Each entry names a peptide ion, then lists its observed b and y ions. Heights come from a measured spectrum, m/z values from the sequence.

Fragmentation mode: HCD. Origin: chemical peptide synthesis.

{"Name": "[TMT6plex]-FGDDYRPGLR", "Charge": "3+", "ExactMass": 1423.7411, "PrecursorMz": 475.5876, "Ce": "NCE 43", "mzs": [175.12, 221.64, 288.20, 299.69, 345.22, 377.24, 381.22, 434.26, 438.74, 442.28, 492.24, 524.76, 549.29, 569.28, 664.31, 827.38], "intensities": [51, 11, 4, 4, 14, 10, 67, 10, 4, 100, 5, 1, 34, 2, 42, 2], "label": ["y1", "y4^2", "y2", "y5^2", "y3", "b1", "y6^2", "b2", "y7^2", "y4", "b6^2", "y9^2", "b3", "b8^2", "b4", "b5"]}

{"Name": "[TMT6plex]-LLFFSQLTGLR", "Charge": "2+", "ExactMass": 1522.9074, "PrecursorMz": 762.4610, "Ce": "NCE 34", "mzs": [175.12, 288.20, 343.25, 345.22, 446.27, 456.34, 559.36, 603.41, 687.41, 750.48, 774.45, 837.51, 921.52, 965.57, 1068.58, 1078.65, 1179.70, 1181.67, 1236.72, 1349.80], "intensities": [44, 2, 100, 9, 9, 67, 7, 38, 6, 24, 20, 10, 28, 21, 40, 10, 6, 41, 7, 5], "label": ["y1", "y2", "b1", "y3", "y4", "b2", "y5", "b3", "y6", "b4", "y7", "b5", "y8", "b6", "y9", "b7", "b8", "y10", "b9", "b10"]}

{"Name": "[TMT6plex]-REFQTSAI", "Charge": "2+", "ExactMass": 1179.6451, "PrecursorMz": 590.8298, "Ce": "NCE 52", "mzs": [132.10, 203.14, 386.27, 395.72, 446.25, 489.76, 515.31, 525.28, 662.38, 790.44, 891.49, 978.52], "intensities": [100, 32, 41, 45, 10, 2, 22, 2, 72, 11, 2, 2], "label": ["y1", "y2", "b1", "b4^2", "b5^2", "b6^2", "b2", "b7^2", "b3", "b4", "b5", "b6"]}

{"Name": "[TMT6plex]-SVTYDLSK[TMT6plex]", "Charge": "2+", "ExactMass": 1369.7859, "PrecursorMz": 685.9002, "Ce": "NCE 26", "mzs": [317.20, 376.28, 416.27, 463.31, 517.32, 576.39, 680.38, 691.42, 795.41, 854.48, 908.49, 955.53, 995.52, 1054.60], "intensities": [16, 16, 26, 15, 17, 89, 15, 20, 100, 17, 9, 31, 6, 13], "label": ["b1", "y1", "b2", "y2", "b3", "y3", "b4", "y4", "b5", "y5", "b6", "y6", "b7", "y7"]}

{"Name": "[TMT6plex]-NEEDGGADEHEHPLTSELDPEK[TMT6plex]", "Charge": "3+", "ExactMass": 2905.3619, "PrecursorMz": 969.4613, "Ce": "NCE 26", "mzs": [344.21, 376.28, 602.37, 642.27, 679.37, 706.79, 717.33, 747.90, 775.32, 812.42, 823.85, 830.48, 880.39, 930.91, 945.48, 1017.43, 1038.95, 1046.56, 1095.53, 1146.47, 1147.60, 1153.01, 1260.69, 1357.74, 1412.58], "intensities": [3, 14, 100, 5, 9, 26, 17, 17, 78, 4, 4, 6, 11, 6, 16, 14, 7, 5, 18, 5, 6, 55, 4, 25, 7], "label": ["b1", "y1", "y3", "b10^2", "y10^2", "b11^2", "b4", "y11^2", "b12^2", "y12^2", "b13^2", "y5", "b14^2", "b15^2", "y14^2", "b8", "b17^2", "y7", "y18^2", "b9", "y8", "b19^2", "y9", "y10", "b11"]}

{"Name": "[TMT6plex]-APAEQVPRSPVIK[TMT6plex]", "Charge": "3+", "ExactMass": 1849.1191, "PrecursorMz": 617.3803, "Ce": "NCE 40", "mzs": [301.21, 343.24, 376.28, 398.26, 469.30, 489.36, 513.34, 539.81, 562.87, 583.33, 588.43, 598.34, 626.90, 681.39, 685.48, 691.42, 726.40, 726.94, 737.93, 772.51, 775.47, 825.47, 1025.67, 1252.79], "intensities": [100, 2, 68, 5, 36, 41, 22, 18, 4, 3, 12, 65, 24, 8, 52, 8, 74, 10, 4, 31, 83, 28, 13, 2], "label": ["b1", "y4^2", "y1", "b2", "b3", "y2", "y7^2", "b8^2", "y8^2", "b9^2", "y3", "b4", "y9^2", "b11^2", "y4", "y10^2", "b5", "y11^2", "b12^2", "y5", "y12^2", "b6", "y7", "y9"]}

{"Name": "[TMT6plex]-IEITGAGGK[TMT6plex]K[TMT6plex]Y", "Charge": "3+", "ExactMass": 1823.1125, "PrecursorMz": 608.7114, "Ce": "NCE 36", "mzs": [182.08, 343.25, 472.30, 477.31, 505.82, 539.34, 541.34, 569.85, 585.38, 620.38, 643.40, 676.92, 686.43, 741.44, 743.45, 814.49, 928.53, 953.62, 1010.64, 1081.68, 1138.70, 1239.75, 1352.83], "intensities": [11, 45, 74, 6, 23, 23, 11, 23, 38, 68, 11, 58, 21, 100, 36, 13, 6, 9, 19, 13, 23, 25, 9], "label": ["y1", "b1", "b2", "y4^2", "y5^2", "y2", "y6^2", "y7^2", "b3", "y8^2", "b9^2", "y9^2", "b4", "y10^2", "b5", "b6", "b8", "y4", "y5", "y6", "y7", "y8", "y9"]}

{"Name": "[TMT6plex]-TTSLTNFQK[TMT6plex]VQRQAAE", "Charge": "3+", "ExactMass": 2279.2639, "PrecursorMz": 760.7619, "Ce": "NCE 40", "mzs": [148.06, 219.10, 290.13, 331.22, 418.19, 432.27, 519.30, 574.29, 579.84, 632.38, 643.87, 702.35, 717.41, 733.43, 740.43, 774.43, 789.97, 801.42, 824.95, 847.47, 854.00, 881.49, 925.01, 975.53, 994.54, 1122.60, 1158.68, 1286.74, 1547.85], "intensities": [30, 19, 3, 75, 4, 40, 100, 33, 9, 70, 7, 27, 16, 48, 61, 8, 23, 34, 11, 48, 23, 6, 11, 18, 15, 14, 12, 8, 4], "label": ["y1", "y2", "y3", "b1", "y4", "b2", "b3", "y5", "y8^2", "b4", "y9^2", "y6", "y10^2", "b5", "b9^2", "y11^2", "b10^2", "y7", "y12^2", "b6", "b11^2", "y13^2", "y14^2", "y15^2", "b7", "b8", "y8", "y9", "y11"]}

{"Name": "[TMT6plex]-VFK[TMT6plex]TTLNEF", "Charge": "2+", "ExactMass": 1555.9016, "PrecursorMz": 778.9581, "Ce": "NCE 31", "mzs": [329.24, 409.17, 467.81, 476.31, 518.33, 574.88, 631.90, 696.42, 833.56, 934.61, 1035.66, 1081.61, 1148.74, 1228.68, 1262.79], "intensities": [20, 2, 9, 6, 34, 32, 62, 100, 5, 5, 7, 8, 6, 26, 4], "label": ["b1", "y3", "b4^2", "b2", "b5^2", "b6^2", "b7^2", "b8^2", "b3", "b4", "b5", "y7", "b6", "y8", "b7"]}

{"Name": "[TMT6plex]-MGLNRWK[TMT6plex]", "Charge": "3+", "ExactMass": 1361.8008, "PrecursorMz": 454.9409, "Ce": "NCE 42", "mzs": [359.73, 361.21, 376.28, 401.23, 416.75, 418.23, 494.27, 501.81, 531.32, 562.36, 645.36], "intensities": [2, 23, 100, 15, 2, 72, 3, 14, 32, 43, 22], "label": ["y3^2", "b1", "y1", "b5^2", "y4^2", "b2", "b6^2", "y6^2", "b3", "y2", "b4"]}

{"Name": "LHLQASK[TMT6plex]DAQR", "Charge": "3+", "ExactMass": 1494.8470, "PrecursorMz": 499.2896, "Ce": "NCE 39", "mzs": [175.12, 251.15, 303.18, 364.23, 374.21, 423.75, 467.27, 489.24, 502.79, 566.82, 623.36, 691.89, 1004.57], "intensities": [14, 58, 2, 11, 19, 2, 8, 2, 17, 48, 100, 4, 1], "label": ["y1", "b2", "y2", "b3", "y3", "y5^2", "y6^2", "y4", "y7^2", "y8^2", "y9^2", "y10^2", "y7"]}

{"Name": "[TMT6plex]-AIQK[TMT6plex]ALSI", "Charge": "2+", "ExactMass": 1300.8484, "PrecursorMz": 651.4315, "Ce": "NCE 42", "mzs": [132.10, 219.13, 301.21, 414.29, 450.31, 485.83, 542.35, 585.88, 760.51, 888.57, 899.61, 970.64, 1001.66], "intensities": [4, 8, 100, 53, 60, 78, 64, 16, 13, 11, 5, 1, 9], "label": ["y1", "y2", "b1", "b2", "b4^2", "b5^2", "b3", "b7^2", "y5", "y6", "b4", "b5", "y7"]}